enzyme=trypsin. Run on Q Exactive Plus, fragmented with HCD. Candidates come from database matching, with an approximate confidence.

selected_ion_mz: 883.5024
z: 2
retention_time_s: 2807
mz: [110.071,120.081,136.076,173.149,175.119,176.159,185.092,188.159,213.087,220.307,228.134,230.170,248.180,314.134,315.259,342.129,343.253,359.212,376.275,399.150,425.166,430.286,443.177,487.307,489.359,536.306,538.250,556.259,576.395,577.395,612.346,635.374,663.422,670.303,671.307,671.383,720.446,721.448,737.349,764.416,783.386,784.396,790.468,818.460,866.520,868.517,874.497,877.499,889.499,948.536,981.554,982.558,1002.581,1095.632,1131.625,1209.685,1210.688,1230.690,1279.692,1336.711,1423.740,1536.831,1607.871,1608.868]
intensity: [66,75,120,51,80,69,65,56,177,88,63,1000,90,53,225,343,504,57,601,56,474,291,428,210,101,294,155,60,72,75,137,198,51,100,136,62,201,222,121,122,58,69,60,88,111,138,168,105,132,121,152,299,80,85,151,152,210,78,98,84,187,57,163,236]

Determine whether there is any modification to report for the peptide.
Yep: a TMT 6/10/11-plex tag on the N-terminus, carbamidomethylation on C11 and a TMT 6/10/11-plex tag on K12.

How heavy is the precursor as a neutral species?
1764.990 Da, calculated as (m/z − 1.00728) × 2.

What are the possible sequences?
(+229.16)-LSGPSFALEVC(+57.02)K(+229.16)
Chance of being right: 99%

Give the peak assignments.
376.275,y1+
536.306,y2+
635.374,y3+
764.416,y4+
877.499,y5+
948.536,y6+
1279.692,y9+
1336.711,y10+
1423.740,y11+
343.253,b1+
430.286,b2+
487.307,b3+
818.460,b6+
889.499,b7+
1002.581,b8+
1131.625,b9+
1230.690,b10+
315.259,a1+
790.468,a6+
874.497,p-H2O++
120.081,Imm-F
230.170,tag ion

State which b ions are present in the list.
b1, b2, b3, b6, b7, b8, b9 and b10.

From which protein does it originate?
Glycerol-3-phosphate dehydrogenase [NAD(P)+] (gpsA, A0ABX6NHU0), residues 133 to 144.

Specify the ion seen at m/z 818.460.
Ion: b6+. m/z: 818.460. Corresponds to the first 6 residues (LSGPSF), charge 1+.